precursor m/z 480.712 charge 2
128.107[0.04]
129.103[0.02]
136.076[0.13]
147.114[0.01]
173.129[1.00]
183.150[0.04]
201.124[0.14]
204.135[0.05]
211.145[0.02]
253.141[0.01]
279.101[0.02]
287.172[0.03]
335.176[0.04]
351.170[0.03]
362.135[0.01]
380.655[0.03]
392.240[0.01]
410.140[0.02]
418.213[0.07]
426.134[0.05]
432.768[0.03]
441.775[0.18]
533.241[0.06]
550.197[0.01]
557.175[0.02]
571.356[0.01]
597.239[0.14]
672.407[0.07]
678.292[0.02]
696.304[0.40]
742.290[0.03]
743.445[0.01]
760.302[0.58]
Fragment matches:
m/z 173.129: a2
m/z 760.302: y6
m/z 696.304: y6-CH4SO
m/z 201.124: b2
m/z 597.239: y5
m/z 136.076: Imm-Y
m/z 418.213: y4-CH4SO
m/z 533.241: y5-CH4SO
m/z 204.135: y2
m/z 426.134: int. YDM[Oxidation]
m/z 335.176: y3
m/z 380.655: y6 2+
m/z 742.290: y6-H2O
m/z 279.101: int. YD
m/z 557.175: int. YDM[Oxidation]M
m/z 129.103: y1-H2O
m/z 147.114: y1
Top candidate: SIYDM[Oxidation]MGK
Certainty: 0.50
Other candidates: SIYDMM[Oxidation]GK [0.50]
The peaks do not settle the modification site.
From protein: A-type potassium channel modulatory protein KCNIP2 (KCNIP2, Q9NS61); Residues: 207-214; Protein's organism: Homo sapiens; Neutral mass: 959.409 Da

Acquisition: The sample was sourced from Homo sapiens. For digestion, trypsin was used. Fragment ions were generated by HCD.